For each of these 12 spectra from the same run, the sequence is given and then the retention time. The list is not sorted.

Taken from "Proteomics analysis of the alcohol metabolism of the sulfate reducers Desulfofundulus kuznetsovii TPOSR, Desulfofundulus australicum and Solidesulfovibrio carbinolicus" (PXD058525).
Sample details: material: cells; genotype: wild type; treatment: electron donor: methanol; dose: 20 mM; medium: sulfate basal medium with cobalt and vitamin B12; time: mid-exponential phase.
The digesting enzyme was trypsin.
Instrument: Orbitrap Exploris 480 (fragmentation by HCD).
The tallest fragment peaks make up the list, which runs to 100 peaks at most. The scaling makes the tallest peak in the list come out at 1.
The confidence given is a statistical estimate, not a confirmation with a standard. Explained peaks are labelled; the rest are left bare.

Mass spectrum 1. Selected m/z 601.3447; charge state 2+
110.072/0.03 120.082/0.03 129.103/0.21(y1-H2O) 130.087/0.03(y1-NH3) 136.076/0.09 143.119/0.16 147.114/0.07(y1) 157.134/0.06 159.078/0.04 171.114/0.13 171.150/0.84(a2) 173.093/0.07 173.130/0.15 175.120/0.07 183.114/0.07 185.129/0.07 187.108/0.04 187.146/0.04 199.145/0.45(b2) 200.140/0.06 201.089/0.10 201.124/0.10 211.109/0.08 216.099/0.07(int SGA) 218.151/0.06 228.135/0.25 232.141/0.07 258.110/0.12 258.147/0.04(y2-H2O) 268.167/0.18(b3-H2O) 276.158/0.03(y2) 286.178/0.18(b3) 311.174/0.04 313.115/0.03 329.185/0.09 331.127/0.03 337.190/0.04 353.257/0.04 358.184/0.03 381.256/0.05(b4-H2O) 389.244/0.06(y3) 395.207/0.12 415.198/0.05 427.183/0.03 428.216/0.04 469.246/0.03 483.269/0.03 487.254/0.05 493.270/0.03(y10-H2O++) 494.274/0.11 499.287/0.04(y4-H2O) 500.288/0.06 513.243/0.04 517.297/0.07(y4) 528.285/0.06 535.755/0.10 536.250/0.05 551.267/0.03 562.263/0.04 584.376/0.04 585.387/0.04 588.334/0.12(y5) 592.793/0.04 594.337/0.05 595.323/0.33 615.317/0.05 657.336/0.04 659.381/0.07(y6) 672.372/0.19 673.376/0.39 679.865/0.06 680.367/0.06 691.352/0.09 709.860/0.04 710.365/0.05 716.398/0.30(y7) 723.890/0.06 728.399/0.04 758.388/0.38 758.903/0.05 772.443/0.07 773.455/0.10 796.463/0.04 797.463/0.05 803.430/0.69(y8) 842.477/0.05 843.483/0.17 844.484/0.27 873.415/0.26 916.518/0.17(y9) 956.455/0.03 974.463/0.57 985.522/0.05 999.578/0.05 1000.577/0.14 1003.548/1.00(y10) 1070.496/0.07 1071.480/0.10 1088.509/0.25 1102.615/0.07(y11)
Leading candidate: VVSLSGAAQIEK
Assignment confidence: almost certain, 99%
Likely also present: INTDYTVYGR, charge 2, m/z 601.30; its peaks: y1 175.120, b2 228.135, y2 232.141, b3 329.185, y3 395.207, y4 494.274, y5 595.323, y6 758.388, y7 873.415, y8 974.463, y9 1088.509
Eluted at 21.8 min

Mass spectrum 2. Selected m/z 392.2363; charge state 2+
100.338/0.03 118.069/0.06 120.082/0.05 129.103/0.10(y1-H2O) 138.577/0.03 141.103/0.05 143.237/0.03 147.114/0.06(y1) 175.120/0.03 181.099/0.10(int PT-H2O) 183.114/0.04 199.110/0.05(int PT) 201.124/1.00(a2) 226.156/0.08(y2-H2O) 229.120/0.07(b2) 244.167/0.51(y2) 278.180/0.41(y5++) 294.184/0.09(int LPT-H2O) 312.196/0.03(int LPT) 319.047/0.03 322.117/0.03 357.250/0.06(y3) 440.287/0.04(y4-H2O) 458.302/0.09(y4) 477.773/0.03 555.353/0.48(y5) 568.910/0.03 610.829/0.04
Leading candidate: DLPTLPK
Assignment confidence: almost certain, 99%
Eluted at 24.2 min

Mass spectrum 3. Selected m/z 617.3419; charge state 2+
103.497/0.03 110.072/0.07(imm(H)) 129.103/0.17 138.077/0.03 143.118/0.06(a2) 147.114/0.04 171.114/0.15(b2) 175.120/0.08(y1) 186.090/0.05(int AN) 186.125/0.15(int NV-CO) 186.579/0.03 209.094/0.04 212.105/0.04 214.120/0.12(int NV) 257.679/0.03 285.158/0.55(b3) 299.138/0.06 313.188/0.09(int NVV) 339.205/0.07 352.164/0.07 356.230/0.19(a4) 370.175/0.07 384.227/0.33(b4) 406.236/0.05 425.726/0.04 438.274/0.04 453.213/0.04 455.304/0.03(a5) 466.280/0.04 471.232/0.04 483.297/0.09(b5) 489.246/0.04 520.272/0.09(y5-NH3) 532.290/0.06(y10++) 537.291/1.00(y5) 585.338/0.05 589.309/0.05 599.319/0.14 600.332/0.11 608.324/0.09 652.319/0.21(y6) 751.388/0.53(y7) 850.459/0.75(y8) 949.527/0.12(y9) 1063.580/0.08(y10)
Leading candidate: VANVVVDPAHGR
Assignment confidence: almost certain, 99%
Eluted at 14.3 min

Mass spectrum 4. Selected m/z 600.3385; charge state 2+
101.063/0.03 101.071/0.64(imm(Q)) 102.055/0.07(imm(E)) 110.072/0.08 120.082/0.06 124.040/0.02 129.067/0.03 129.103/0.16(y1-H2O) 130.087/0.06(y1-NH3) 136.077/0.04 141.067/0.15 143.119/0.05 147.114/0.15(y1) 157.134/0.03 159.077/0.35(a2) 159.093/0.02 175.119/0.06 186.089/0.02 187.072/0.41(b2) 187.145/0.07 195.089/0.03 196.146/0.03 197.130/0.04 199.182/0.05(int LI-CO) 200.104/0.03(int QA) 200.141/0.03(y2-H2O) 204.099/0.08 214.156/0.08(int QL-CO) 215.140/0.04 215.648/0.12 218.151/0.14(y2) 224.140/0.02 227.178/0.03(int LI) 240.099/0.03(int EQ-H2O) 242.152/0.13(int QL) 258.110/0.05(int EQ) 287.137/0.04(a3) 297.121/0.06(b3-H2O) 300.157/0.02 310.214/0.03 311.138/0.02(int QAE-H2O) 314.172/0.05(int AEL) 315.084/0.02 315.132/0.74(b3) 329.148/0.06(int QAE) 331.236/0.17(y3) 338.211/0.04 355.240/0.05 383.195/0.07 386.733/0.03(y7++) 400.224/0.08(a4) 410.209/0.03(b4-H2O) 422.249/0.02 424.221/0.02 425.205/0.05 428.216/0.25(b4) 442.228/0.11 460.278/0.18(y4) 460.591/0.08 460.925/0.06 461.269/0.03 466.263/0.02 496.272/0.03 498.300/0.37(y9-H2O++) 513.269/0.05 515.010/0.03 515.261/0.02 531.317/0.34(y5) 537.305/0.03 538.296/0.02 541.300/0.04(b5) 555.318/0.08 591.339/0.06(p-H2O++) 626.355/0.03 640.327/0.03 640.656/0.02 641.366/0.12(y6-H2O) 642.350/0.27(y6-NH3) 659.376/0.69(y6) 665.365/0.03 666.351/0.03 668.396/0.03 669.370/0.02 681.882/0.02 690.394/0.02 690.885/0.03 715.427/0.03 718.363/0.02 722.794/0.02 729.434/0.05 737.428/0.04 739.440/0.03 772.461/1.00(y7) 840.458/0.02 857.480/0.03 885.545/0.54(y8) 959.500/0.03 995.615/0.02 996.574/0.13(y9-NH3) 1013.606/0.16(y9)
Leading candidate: GEQLIQAELAK
Assignment confidence: almost certain, 99%
Eluted at 24.9 min

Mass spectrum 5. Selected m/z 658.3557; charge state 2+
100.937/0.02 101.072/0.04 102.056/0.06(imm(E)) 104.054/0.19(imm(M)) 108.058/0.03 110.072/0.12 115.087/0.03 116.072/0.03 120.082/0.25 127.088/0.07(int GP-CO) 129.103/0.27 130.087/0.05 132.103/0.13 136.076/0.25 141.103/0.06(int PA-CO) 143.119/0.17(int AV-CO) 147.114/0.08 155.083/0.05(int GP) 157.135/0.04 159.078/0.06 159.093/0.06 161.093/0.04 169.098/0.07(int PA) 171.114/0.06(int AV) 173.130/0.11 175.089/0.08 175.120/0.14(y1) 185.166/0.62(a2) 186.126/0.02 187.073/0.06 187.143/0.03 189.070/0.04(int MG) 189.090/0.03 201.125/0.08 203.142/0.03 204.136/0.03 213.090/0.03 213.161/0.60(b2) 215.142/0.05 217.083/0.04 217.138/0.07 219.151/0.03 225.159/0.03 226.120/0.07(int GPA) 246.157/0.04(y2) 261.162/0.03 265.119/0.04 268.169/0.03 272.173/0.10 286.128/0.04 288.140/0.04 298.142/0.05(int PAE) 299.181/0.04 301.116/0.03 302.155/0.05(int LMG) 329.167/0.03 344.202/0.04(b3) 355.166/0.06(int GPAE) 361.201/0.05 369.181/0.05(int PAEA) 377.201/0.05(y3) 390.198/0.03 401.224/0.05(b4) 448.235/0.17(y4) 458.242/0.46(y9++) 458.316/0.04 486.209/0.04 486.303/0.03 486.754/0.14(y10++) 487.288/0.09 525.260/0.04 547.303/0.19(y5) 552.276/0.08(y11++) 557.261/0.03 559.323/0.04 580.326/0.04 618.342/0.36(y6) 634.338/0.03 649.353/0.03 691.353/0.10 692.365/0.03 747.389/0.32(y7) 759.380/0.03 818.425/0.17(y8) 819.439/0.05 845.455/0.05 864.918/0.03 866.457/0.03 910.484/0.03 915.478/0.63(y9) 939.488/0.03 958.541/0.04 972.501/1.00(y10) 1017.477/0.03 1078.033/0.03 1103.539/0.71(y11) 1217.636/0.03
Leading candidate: VLMGPAEAVAMAR
Assignment confidence: highly likely, 90%
Eluted at 30.9 min

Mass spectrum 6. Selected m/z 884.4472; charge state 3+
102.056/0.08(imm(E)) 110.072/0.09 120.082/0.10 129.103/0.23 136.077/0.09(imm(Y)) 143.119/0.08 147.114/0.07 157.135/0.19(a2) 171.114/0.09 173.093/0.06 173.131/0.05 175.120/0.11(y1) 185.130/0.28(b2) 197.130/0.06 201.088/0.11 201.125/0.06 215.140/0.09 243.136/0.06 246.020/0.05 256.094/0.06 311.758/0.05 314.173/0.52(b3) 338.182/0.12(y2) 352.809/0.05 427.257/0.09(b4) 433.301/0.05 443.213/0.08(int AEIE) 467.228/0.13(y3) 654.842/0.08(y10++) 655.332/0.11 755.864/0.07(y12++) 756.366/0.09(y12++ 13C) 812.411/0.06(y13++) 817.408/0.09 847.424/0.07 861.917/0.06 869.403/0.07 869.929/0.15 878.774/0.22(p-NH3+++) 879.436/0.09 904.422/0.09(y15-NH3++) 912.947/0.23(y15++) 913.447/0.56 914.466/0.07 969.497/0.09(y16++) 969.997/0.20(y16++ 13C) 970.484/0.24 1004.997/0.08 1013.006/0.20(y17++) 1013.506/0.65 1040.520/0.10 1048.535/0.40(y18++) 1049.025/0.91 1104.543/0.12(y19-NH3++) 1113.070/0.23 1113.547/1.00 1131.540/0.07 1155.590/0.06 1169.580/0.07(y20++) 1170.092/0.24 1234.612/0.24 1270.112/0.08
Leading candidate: LAEIEASISNLSDEKARIEDEYR
Assignment confidence: almost certain, 99%
Eluted at 32.8 min

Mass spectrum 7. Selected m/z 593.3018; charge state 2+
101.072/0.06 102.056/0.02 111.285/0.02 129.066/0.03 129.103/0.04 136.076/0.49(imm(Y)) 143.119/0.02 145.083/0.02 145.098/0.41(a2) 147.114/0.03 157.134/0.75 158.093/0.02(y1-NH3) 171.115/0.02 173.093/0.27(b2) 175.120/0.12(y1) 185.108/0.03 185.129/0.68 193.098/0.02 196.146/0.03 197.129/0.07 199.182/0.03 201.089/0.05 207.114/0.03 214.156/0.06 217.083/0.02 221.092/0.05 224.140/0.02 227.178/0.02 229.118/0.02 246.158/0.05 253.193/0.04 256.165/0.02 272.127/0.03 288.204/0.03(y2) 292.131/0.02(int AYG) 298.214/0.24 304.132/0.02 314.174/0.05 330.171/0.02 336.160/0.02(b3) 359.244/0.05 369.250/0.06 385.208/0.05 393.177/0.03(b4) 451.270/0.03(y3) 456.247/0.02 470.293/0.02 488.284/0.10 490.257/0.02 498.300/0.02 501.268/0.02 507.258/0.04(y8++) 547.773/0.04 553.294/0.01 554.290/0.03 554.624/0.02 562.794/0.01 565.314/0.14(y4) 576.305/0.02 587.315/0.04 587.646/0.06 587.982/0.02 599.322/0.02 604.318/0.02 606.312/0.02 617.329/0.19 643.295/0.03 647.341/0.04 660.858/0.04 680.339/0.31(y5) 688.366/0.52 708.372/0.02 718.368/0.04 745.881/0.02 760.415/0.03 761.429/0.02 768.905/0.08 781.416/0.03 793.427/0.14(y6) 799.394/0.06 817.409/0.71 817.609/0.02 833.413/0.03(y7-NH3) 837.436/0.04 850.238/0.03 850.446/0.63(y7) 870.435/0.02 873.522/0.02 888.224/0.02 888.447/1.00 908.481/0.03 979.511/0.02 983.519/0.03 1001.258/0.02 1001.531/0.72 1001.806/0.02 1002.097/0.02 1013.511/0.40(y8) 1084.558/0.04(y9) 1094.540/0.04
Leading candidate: TAYGIDNYLR
Assignment confidence: almost certain, 99%
Likely also present: AILAEAEEIAR, charge 2, m/z 593.33; its peaks: b2 185.129, y2 246.158, b3 298.214, y3 359.244, b4 369.250, y4 488.284, y5 617.329, y6 688.366, y7 817.409, y8 888.447, y9 1001.531
Eluted at 28.9 min

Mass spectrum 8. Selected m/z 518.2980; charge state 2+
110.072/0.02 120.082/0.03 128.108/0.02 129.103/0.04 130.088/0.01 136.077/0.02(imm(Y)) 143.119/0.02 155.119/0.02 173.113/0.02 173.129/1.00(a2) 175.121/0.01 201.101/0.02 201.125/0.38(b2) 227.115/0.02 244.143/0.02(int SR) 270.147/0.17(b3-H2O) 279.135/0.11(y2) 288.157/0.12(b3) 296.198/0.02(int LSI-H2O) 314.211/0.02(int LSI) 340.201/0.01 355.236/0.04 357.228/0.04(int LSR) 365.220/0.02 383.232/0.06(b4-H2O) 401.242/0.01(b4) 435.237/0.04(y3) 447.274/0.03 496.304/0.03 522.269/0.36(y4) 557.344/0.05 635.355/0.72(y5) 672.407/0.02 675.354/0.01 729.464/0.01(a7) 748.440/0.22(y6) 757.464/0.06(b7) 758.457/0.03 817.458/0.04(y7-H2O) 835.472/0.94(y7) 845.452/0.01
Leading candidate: SLSILSRPY
Assignment confidence: almost certain, 99%
Eluted at 29.4 min

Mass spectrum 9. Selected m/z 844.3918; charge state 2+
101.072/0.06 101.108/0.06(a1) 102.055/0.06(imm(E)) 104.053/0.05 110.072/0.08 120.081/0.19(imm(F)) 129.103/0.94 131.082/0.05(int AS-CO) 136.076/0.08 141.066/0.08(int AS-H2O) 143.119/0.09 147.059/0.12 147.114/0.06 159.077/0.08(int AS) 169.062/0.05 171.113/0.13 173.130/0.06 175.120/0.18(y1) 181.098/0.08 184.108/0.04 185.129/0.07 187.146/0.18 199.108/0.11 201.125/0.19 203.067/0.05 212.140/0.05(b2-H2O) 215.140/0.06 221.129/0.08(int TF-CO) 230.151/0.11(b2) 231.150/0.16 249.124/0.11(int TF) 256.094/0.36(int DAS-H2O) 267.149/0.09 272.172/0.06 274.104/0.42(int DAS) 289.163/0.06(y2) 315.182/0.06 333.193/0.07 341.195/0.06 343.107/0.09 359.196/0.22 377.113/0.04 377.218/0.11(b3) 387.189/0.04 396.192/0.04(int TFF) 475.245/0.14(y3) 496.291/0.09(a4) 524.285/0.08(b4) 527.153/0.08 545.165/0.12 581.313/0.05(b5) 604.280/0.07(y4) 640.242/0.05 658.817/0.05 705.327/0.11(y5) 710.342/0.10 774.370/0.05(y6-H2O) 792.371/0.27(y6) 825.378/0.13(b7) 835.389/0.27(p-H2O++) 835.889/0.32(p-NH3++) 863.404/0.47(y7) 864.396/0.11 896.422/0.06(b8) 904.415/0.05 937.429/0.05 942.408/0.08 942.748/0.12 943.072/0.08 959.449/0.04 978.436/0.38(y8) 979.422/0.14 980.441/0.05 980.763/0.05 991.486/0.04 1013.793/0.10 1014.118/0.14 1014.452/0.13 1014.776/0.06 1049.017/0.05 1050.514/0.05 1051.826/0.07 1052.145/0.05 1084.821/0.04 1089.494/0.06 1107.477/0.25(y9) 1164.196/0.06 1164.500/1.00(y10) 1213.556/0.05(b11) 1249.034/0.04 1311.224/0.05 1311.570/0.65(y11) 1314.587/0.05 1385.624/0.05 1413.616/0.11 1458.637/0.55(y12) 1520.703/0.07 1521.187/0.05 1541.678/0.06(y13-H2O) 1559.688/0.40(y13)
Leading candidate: KTFFGEDASTEWNR
Assignment confidence: almost certain, 99%
Eluted at 26.7 min

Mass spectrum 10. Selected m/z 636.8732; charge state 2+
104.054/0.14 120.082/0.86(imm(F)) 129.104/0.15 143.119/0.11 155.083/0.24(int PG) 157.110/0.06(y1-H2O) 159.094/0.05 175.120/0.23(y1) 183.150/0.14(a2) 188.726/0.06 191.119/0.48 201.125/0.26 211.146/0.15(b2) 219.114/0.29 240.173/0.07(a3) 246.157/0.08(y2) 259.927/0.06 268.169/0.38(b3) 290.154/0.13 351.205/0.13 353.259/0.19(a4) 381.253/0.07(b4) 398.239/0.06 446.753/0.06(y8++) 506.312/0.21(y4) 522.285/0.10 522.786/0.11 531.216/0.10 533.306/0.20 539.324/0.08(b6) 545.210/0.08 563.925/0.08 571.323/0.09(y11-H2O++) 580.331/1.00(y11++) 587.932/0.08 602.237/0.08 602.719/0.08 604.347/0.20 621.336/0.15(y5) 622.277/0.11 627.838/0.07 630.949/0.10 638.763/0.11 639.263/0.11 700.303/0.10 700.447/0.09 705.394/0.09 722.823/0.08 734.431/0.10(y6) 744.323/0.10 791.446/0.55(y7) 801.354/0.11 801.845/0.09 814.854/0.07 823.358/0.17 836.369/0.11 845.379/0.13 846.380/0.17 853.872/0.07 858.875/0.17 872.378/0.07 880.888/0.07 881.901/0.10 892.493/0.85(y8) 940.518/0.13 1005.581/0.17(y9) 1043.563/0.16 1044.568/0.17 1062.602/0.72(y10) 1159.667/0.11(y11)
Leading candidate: LPGLTGLDFIAR
Assignment confidence: almost certain, 99%
Eluted at 40.6 min

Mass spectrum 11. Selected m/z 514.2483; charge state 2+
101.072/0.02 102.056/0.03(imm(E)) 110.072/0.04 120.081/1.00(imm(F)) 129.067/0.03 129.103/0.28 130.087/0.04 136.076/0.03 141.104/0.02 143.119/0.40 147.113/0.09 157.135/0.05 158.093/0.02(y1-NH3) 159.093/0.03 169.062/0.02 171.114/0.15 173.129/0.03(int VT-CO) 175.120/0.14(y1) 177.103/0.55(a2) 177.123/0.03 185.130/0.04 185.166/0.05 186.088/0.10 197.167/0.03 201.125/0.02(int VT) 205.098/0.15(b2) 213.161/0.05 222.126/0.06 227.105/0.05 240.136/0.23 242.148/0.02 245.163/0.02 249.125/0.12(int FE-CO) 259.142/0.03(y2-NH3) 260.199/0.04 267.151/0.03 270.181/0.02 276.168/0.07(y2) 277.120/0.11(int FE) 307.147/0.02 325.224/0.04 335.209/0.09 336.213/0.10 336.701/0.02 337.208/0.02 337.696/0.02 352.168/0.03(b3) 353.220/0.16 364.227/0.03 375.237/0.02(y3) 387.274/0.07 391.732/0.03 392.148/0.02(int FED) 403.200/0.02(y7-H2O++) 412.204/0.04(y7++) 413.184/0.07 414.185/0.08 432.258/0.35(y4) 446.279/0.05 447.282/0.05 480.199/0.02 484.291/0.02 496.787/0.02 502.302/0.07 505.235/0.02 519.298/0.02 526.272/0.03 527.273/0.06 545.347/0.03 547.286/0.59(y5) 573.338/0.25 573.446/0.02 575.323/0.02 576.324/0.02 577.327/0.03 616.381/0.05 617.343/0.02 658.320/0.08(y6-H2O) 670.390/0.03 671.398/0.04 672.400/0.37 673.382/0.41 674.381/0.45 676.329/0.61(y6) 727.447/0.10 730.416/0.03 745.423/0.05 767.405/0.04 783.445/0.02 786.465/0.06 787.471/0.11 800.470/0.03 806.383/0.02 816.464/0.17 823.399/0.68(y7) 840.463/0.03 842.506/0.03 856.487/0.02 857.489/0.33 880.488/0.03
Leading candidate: GFFEDGVTR
Assignment confidence: almost certain, 99%
Likely also present: VLAEAGISIR, charge 2, m/z 514.81; its peaks: b2 213.161, y5 545.347, y6 616.381, y7 745.423, y8 816.464
Eluted at 26.2 min

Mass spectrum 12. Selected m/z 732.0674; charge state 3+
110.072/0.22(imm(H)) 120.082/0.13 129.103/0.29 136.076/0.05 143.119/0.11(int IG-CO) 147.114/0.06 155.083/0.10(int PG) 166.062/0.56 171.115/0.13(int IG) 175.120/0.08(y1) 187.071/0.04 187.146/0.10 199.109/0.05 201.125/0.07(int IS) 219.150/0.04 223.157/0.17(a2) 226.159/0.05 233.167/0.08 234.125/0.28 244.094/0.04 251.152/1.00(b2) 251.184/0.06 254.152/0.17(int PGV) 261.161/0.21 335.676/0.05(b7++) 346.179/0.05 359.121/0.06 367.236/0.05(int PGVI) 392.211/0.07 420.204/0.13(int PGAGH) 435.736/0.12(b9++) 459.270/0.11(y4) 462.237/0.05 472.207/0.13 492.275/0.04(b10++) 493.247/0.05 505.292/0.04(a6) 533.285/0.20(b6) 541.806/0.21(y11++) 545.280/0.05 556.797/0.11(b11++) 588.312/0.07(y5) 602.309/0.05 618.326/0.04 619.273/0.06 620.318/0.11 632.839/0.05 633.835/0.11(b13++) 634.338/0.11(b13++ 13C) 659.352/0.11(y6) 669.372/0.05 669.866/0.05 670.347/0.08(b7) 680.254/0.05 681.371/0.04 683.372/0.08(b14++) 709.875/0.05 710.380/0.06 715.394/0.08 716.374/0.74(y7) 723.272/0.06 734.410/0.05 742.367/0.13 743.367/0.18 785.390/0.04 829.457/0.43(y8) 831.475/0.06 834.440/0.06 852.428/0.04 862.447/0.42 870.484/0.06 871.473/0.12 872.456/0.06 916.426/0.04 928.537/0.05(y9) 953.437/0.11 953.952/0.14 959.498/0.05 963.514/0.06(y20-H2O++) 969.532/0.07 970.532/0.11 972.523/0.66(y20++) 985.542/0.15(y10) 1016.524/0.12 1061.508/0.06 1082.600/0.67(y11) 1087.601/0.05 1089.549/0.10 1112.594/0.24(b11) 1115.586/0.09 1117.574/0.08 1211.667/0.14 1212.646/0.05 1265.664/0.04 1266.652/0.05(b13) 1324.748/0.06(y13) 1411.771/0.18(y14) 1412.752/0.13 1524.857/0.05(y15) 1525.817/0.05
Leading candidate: IHPGAGHISLEPGVIGAEANVR
Assignment confidence: almost certain, 99%
Likely also present: TPFFVKPNAGMPR, charge 2, m/z 731.39; its peaks: b2 199.109, b3 346.179, b4 493.247, y7 742.367, y9 969.532
Eluted at 25.4 min